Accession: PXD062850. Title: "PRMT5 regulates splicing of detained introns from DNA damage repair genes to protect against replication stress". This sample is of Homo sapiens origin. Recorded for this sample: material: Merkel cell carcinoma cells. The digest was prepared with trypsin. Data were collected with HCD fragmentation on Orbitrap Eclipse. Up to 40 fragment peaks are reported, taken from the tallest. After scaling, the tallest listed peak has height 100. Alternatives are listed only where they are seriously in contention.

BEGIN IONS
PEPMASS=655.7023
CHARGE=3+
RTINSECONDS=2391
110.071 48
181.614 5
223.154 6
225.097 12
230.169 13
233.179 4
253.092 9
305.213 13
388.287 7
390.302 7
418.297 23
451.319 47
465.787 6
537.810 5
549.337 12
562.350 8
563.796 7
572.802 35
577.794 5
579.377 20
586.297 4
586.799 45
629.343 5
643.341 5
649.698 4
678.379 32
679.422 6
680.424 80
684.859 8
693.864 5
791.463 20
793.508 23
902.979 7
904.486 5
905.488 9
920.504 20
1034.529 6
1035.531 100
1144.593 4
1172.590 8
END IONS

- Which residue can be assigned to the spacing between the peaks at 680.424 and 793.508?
  Peak-to-peak difference 113.084; matches leucine or isoleucine (L/I), residue mass 113.084.

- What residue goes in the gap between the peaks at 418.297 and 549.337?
  Difference 131.040, in line with methionine (M) (residue mass 131.040).

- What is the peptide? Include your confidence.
  (+304.21)-IMELEDHITQK(+304.21) (very strong)

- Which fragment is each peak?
  110.071 imm. H
225.097 int. DH-CO
253.092 int. DH
305.213 cleaved tag
390.302 a1
418.297 b1
451.319 y1
465.787 y5^2+
549.337 b2
562.350 y2-NH3
577.794 b7-H2O^2+
579.377 y2
586.799 b7^2+
643.341 b8^2+
649.698 prec-H2O^3+
678.379 b3
680.424 y3
684.859 b9-H2O^2+
693.864 b9^2+
791.463 b4
793.508 y4
920.504 b5
1035.531 b6
1144.593 a7
1172.590 b7